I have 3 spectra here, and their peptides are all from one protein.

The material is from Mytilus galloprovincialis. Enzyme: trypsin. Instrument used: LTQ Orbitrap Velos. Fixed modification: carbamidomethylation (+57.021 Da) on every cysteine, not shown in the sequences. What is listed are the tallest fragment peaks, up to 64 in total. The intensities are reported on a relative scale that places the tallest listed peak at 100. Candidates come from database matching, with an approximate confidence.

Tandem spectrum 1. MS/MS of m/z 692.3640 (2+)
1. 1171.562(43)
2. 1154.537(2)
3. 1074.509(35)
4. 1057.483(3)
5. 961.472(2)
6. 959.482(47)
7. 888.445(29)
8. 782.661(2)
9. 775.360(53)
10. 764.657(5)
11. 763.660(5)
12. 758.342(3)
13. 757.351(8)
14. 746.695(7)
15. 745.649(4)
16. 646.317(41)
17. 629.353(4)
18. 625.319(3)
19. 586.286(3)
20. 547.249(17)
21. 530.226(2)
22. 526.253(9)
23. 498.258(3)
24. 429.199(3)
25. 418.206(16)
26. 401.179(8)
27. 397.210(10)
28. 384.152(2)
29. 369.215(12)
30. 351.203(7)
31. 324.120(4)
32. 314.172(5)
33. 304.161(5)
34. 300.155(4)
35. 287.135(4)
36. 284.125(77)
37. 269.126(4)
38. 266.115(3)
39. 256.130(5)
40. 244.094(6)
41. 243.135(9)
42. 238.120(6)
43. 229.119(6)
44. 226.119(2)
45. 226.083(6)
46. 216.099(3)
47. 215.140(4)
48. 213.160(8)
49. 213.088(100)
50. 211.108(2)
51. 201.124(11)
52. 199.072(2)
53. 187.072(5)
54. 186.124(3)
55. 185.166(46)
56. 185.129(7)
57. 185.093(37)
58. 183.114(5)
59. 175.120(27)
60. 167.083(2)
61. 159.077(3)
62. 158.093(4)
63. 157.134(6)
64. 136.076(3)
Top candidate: VIPDALEVENER
Assignment confidence: confident
Peak assignments: 157.134: AL-CO internal, 158.093: y(1)-NH3+, 159.077: DA-CO internal, 175.120: y(1)+, 185.093: PD-CO internal, 185.129: AL internal, 185.166: a(2)+, 187.072: DA internal, 201.124: EV-CO internal, 211.108: EV-H2O internal, 213.088: PD internal, 213.160: b(2)+, 215.140: LE-CO internal, 216.099: EN-CO internal, 226.083: EN-H2O internal, 229.119: EV internal, 243.135: LE internal, 244.094: EN internal, 284.125: PDA internal, 287.135: y(2)-NH3+, 300.155: DAL internal, 304.161: y(2)+, 314.172: ALE internal, 397.210: IPDA internal, 401.179: y(3)-NH3+, 418.206: y(3)+, 429.199: DALE internal, 526.253: PDALE internal, 530.226: y(4)-NH3+, 547.249: y(4)+, 586.286: y(10)++, 625.319: PDALEV internal, 646.317: y(5)+, 757.351: y(6)-H2O+, 775.360: y(6)+, 888.445: y(7)+, 959.482: y(8)+, 1057.483: y(9)-NH3+, 1074.509: y(9)+, 1154.537: y(10)-NH3+, 1171.562: y(10)+

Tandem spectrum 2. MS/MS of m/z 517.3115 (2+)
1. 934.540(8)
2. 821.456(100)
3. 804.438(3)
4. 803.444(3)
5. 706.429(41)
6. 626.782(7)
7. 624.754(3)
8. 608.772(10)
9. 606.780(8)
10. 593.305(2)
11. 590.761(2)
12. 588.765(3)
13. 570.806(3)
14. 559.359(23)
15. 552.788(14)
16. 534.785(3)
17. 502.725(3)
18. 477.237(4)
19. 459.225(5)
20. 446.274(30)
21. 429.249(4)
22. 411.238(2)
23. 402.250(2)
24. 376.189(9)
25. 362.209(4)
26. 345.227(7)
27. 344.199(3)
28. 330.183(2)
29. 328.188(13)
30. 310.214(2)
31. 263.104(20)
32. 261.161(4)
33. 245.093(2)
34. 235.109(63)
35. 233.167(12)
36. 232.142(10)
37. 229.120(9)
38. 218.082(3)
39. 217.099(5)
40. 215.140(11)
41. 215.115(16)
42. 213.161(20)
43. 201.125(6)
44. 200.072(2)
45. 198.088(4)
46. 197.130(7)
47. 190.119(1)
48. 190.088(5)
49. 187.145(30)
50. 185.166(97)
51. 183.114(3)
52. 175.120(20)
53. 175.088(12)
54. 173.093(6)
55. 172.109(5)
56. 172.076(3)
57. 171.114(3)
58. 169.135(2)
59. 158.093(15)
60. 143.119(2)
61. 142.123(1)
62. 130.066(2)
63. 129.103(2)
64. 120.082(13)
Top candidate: VIDFITLGR
Assignment confidence: confident
Peak assignments: 120.082: immonium F, 143.119: LG-CO internal, 158.093: y(1)-NH3+, 171.114: LG internal, 175.120: y(1)+, 185.166: a(2)+, 187.145: IT-CO internal, 197.130: IT-H2O internal, 201.125: ID-CO internal, 213.161: b(2)+, 215.115: y(2)-NH3+, 215.140: IT internal, 229.120: ID internal, 232.142: y(2)+, 233.167: FI-CO internal, 235.109: DF-CO internal, 261.161: FI internal, 263.104: DF internal, 328.188: b(3)+, 344.199: FIT-H2O internal, 345.227: y(3)+, 362.209: FIT internal, 376.189: IDF internal, 429.249: y(4)-NH3+, 446.274: y(4)+, 477.237: DFIT internal, 559.359: y(5)+, 706.429: y(6)+, 803.444: y(7)-H2O+, 821.456: y(7)+, 934.540: y(8)+

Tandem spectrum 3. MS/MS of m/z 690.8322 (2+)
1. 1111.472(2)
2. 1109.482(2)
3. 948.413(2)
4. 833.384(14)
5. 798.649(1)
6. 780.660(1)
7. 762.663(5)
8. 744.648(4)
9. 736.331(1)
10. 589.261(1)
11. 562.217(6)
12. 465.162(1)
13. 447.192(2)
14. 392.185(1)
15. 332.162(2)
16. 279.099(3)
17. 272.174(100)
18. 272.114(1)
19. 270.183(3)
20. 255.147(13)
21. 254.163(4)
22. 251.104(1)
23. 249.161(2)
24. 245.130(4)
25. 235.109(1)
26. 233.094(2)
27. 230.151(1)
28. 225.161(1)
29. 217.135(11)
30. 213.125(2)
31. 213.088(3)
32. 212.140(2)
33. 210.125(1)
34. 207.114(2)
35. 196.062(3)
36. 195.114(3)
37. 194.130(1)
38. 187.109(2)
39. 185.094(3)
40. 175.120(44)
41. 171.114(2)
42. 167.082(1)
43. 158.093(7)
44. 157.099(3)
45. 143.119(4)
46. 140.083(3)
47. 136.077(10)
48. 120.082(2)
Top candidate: VGIYDPFSDDPR
Assignment confidence: confident
Peak assignments: 120.082: immonium F, 136.077: immonium Y, 143.119: GI-CO internal, 157.099: b(2)+, 158.093: y(1)-NH3+, 171.114: GI internal, 175.120: y(1)+, 185.094: DP-CO internal, 207.114: FS-CO internal, 213.088: DP internal, 217.135: PF-CO internal, 235.109: FS internal, 245.130: PF internal, 251.104: YD-CO internal, 254.163: y(2)-H2O+, 255.147: y(2)-NH3+, 270.183: b(3)+, 272.174: y(2)+, 279.099: YD internal, 332.162: PFS internal, 392.185: IYD internal, 447.192: DPFS internal, 465.162: FSDD internal, 562.217: PFSDD internal, 589.261: y(5)+, 736.331: y(6)+, 833.384: y(7)+, 948.413: y(8)+, 1109.482: b(10)+, 1111.472: y(9)+

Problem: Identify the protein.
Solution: Lethal(2) giant larvae protein (MGAL_10B072131, A0A8B6C4P6).

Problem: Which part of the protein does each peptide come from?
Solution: VIDFITLGR (45-53), VGIYDPFSDDPR (211-222), VIPDALEVENER (462-473).

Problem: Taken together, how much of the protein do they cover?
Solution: The coverage comes to 33 of 789 residues, or 4%.